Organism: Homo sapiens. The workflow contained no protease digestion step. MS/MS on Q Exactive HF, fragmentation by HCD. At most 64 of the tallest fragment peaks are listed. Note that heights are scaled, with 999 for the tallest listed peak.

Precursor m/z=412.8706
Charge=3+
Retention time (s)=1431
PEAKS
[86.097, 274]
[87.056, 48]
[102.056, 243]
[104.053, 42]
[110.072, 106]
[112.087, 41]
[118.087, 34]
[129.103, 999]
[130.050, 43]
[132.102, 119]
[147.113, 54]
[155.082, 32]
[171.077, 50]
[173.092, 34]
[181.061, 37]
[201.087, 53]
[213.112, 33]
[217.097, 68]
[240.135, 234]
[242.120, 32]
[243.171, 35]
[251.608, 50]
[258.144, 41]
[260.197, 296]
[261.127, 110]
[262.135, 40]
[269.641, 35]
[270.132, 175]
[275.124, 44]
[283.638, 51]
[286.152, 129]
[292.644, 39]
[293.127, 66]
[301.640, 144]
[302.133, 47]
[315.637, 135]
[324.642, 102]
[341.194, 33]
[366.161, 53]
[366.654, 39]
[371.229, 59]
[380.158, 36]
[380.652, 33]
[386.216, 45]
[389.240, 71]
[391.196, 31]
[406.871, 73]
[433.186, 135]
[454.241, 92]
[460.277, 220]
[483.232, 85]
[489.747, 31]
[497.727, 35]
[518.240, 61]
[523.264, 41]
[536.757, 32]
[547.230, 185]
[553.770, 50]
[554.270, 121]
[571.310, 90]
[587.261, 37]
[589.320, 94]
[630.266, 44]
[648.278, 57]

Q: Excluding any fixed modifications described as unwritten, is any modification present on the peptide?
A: Yes, record oxidation on M3.

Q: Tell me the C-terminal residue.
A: Leucine or isoleucine, symbol L/I.

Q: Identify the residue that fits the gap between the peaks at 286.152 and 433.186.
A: Between the peaks lies a gap of 147.034, matching methionine (M) with oxidation, for which the residue mass is 147.035.

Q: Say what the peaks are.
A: imm. L/I 86.097; imm. N 87.056; imm. E 102.056; imm. M 104.053; imm. R-NH3 112.087; y(1) 132.102; b(3)²⁺ 217.097; y(2)-NH3 243.171; y(2) 260.197; b(2) 286.152; int TEA 302.133; b(5)-H2O²⁺ 315.637; b(5)²⁺ 324.642; y(3)-H2O 371.229; b(6)-H2O²⁺ 380.158; b(6)-NH3²⁺ 380.652; y(3) 389.240; b(3) 433.186; y(4) 460.277; b(4)-CH4SO 483.232; b(4) 547.230; y(5)-H2O 571.310; y(5) 589.320; b(5)-H2O 630.266; b(5) 648.278

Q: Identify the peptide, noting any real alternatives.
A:
- REM[Oxidation]NTEAEKL (0.99)